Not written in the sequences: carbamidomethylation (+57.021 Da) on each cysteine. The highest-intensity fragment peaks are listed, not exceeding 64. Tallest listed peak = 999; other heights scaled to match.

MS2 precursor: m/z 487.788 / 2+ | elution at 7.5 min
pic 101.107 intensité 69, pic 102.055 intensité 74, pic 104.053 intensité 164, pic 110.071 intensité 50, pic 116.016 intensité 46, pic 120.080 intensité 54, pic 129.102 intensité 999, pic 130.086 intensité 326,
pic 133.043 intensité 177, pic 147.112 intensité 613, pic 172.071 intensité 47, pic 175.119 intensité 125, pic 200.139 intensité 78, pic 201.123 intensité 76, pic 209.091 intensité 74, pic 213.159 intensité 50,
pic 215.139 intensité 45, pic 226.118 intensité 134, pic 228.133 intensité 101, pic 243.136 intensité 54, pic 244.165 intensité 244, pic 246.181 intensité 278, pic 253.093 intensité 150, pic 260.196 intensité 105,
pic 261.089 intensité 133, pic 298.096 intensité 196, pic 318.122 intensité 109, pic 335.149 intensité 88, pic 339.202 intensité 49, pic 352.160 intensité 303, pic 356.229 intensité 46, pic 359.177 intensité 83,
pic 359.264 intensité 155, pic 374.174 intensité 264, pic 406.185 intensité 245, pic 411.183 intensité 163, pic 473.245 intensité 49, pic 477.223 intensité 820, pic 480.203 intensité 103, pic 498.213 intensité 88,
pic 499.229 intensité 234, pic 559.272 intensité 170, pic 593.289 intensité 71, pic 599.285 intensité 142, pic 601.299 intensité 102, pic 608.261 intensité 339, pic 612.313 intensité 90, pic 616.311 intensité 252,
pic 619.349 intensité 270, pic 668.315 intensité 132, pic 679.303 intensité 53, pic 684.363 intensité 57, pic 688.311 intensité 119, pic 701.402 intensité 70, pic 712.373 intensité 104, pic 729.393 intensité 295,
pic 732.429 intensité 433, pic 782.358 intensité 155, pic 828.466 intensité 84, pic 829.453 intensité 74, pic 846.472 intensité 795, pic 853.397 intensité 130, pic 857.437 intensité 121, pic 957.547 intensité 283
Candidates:
- KNLMEIVK 0.99
Modifications: none; Monoisotopic mass: 973.5630 Da; Matched intensity: 50%; Bonds covered: 6 of 7; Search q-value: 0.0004; Precursor neutral mass: 973.561 Da
Fragment matches: [(147.112, "y1"), (246.181, "y2"), (359.264, "y3"), (619.349, "y5"), (732.429, "y6"), (846.472, "y7"), (356.229, "b3"), (616.311, "b5"), (729.393, "b6"), (828.466, "b7"), (129.102, "y1-H2O"), (130.086, "y1-NH3"), (829.453, "y7-NH3"), (226.118, "b2-NH3"), (339.202, "b3-NH3"), (599.285, "b5-NH3"), (712.373, "b6-NH3"), (101.107, "a1"), (701.402, "a6"), (359.177, "internal-NLM"), (374.174, "internal-LME"), (473.245, "internal-MEIV"), (102.055, "immonium E"), (104.053, "immonium M")]

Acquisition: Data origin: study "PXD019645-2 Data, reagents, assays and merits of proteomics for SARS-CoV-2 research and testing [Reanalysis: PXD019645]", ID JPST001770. The digesting enzyme was trypsin. Mass spectrometer: Orbitrap Fusion Lumos.